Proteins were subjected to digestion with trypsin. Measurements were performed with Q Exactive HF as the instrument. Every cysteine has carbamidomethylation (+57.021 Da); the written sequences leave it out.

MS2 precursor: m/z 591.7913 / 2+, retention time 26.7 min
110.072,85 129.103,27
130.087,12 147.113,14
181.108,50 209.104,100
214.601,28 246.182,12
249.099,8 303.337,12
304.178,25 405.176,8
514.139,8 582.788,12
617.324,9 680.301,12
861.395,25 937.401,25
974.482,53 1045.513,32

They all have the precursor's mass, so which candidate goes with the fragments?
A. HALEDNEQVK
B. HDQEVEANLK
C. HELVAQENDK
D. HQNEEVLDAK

Choose A, HALEDNEQVK.

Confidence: near certain, 99%
What each peak is: y_1+ (147.113), y_2+ (246.182), y_5+ (617.324), y_7+ (861.395), y_8+ (974.482), y_9+ (1045.513), b_2+ (209.104), b_6+ (680.301), b_7++ (405.176), b_8+ (937.401), y_1-H2O+ (129.103), y_1-NH3+ (130.087), b_3-H2O+ (304.178), a_2+ (181.108), precursor-H2O++ (582.788), imm. H (110.072)